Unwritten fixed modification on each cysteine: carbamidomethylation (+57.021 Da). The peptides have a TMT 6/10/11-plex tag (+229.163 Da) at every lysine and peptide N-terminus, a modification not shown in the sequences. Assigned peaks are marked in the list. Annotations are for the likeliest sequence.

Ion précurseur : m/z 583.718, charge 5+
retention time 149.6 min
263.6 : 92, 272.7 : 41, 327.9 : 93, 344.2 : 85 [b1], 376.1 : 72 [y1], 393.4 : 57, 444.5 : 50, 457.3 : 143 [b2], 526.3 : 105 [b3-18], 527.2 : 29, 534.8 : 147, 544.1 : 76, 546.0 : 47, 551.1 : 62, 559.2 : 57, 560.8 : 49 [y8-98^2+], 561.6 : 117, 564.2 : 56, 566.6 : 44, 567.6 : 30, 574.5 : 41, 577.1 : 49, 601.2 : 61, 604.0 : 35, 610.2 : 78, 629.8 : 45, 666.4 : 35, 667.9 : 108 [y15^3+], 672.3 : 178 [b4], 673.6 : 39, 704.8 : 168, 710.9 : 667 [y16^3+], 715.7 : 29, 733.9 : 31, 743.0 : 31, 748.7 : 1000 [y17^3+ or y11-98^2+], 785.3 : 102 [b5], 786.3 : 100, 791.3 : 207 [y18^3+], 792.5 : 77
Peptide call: NLSQIENVHGYVLQSHIS[+79.9663]PLK
Conf.: toss-up, 50%
Could also be: NLSQIENVHGYVLQS[+79.9663]HISPLK, toss-up, 50%
Same sequence; the site is what is uncertain.
Observed mass: 2913.554 Da

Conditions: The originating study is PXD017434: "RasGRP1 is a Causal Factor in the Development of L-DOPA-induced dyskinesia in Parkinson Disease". Material from Mus musculus was analysed. Sample details: material: striatum; treatment: L-DOPA; extract: phosphopeptide enrichment (Fe-NTA). The proteins were cleaved with trypsin. Run on Orbitrap Fusion, fragmented with CID. Fragments were measured at unit resolution, so match them within 0.5 m/z.